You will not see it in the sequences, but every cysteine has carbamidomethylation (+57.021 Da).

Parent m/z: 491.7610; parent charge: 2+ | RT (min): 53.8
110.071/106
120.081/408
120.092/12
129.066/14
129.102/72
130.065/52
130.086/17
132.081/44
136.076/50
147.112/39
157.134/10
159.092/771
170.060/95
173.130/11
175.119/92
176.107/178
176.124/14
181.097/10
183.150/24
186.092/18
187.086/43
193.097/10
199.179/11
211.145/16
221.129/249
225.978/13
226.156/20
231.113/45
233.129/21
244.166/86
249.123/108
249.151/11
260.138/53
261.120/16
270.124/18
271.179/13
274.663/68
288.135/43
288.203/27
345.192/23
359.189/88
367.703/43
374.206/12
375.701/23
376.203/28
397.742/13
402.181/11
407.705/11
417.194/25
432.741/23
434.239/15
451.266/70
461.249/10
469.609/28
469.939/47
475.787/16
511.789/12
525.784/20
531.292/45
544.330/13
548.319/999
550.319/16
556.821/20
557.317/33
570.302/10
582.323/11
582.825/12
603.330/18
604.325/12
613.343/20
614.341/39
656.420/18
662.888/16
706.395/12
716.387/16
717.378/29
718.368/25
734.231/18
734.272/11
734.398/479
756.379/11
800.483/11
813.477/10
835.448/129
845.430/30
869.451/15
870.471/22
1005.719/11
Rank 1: FTWPYLR
Chance of being right: 99%
Precursor mass error: +0.2 ppm
Matched intensity: 70%
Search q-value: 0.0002
Peak labels: 120.081 imm. F, 136.076 imm. Y, 159.092 imm. W, 175.119 y1+, 176.124 y1+ M+1, 221.129 a2+, 231.113 b2-H2O+, 249.123 b2+, 260.138 internal TW-CO, 270.124 internal TW-H2O, 271.179 y2-NH3+, 274.663 y4++, 288.135 internal TW, 288.203 y2+, 359.189 y5-NH3++, 367.703 y5++, 374.206 internal PYL, 417.194 b3-H2O+, 434.239 y3-NH3+, 451.266 y3+, 531.292 y4-NH3+, 548.319 y4+, 717.378 y5-NH3+, 734.398 y5+, 835.448 y6+

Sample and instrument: Material from Scophthalmus maximus was analysed. The sample: material: liver lipid droplets; time: 48 hours post-injection; treatment: PBS injection (control). Protein digestion was performed with trypsin. The peptide ions were fragmented by HCD; the mass spectrometer was Q Exactive HF.